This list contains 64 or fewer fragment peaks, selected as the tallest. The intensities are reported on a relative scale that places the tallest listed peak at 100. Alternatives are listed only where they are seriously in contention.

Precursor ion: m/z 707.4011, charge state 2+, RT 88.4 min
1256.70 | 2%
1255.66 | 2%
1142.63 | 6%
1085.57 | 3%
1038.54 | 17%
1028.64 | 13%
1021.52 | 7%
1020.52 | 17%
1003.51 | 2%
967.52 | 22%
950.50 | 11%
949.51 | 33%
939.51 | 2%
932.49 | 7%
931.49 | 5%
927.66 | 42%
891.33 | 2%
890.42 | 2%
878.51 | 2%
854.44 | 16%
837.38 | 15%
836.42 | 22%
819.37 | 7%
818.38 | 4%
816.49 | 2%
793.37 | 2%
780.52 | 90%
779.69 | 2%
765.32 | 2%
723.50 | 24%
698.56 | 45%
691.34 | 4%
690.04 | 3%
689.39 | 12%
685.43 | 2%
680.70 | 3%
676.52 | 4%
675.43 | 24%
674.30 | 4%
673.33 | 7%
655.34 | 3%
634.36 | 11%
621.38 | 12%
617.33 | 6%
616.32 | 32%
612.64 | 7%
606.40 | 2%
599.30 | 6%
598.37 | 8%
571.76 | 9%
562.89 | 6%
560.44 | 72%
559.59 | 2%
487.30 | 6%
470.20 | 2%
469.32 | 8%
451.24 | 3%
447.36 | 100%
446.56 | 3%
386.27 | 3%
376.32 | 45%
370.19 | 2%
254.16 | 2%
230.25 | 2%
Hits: {"ATVNTFGYIAK[+229.1629]": "99%"}
Elemental formula: C63[13C]4H105N14[15N]O18
Protein: Splicing factor 3B subunit 1 (SF3B1, O75533)
Neutral mass: 1412.788 Da
Order taken from the database: A1-T2
What each peak is:
1256.70 | 2% (unassigned)
1255.66 | 2% (unassigned)
1142.63 | 6% (y8)
1085.57 | 3% (unassigned)
1038.54 | 17% (b10)
1028.64 | 13% (y7)
1021.52 | 7% (unassigned)
1020.52 | 17% (b10-H2O)
1003.51 | 2% (unassigned)
967.52 | 22% (b9)
950.50 | 11% (unassigned)
949.51 | 33% (b9-H2O)
939.51 | 2% (unassigned)
932.49 | 7% (unassigned)
931.49 | 5% (unassigned)
927.66 | 42% (y6)
891.33 | 2% (unassigned)
890.42 | 2% (unassigned)
878.51 | 2% (unassigned)
854.44 | 16% (b8)
837.38 | 15% (unassigned)
836.42 | 22% (b8-H2O)
819.37 | 7% (unassigned)
818.38 | 4% (unassigned)
816.49 | 2% (unassigned)
793.37 | 2% (unassigned)
780.52 | 90% (y5)
779.69 | 2% (unassigned)
765.32 | 2% (unassigned)
723.50 | 24% (y4)
698.56 | 45% (precursor-H2O²⁺)
691.34 | 4% (b7)
690.04 | 3% (unassigned)
689.39 | 12% (unassigned)
685.43 | 2% (unassigned)
680.70 | 3% (unassigned)
676.52 | 4% (unassigned)
675.43 | 24% (unassigned)
674.30 | 4% (unassigned)
673.33 | 7% (b7-H2O)
655.34 | 3% (unassigned)
634.36 | 11% (b6)
621.38 | 12% (y9²⁺)
617.33 | 6% (unassigned)
616.32 | 32% (b6-H2O)
612.64 | 7% (unassigned)
606.40 | 2% (a6)
599.30 | 6% (unassigned)
598.37 | 8% (unassigned)
571.76 | 9% (y8²⁺)
562.89 | 6% (unassigned)
560.44 | 72% (y3)
559.59 | 2% (unassigned)
487.30 | 6% (b5)
470.20 | 2% (unassigned)
469.32 | 8% (b5-H2O)
451.24 | 3% (unassigned)
447.36 | 100% (y2)
446.56 | 3% (unassigned)
386.27 | 3% (b4)
376.32 | 45% (y1)
370.19 | 2% (unassigned)
254.16 | 2% (b3-H2O)
230.25 | 2% (unassigned)

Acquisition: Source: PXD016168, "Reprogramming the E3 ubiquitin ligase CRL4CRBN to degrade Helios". Species of origin: Homo sapiens. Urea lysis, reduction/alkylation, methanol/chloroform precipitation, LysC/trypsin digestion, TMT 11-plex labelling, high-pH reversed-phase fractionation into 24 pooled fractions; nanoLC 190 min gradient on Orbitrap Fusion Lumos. The sample: run type: fraction series; strain: Jurkat; material: cells; health: T-cell acute lymphoblastic leukemia cell line; time: 4 hours; tmt channels: vehicle (DMSO) x3, ALV1 1 µM, ALV2 1 µM; fraction: 7. Enzyme used for proteolysis: trypsin. Which instrument and fragmentation? Orbitrap Fusion Lumos and CID. Fragment tolerance: 0.5 m/z.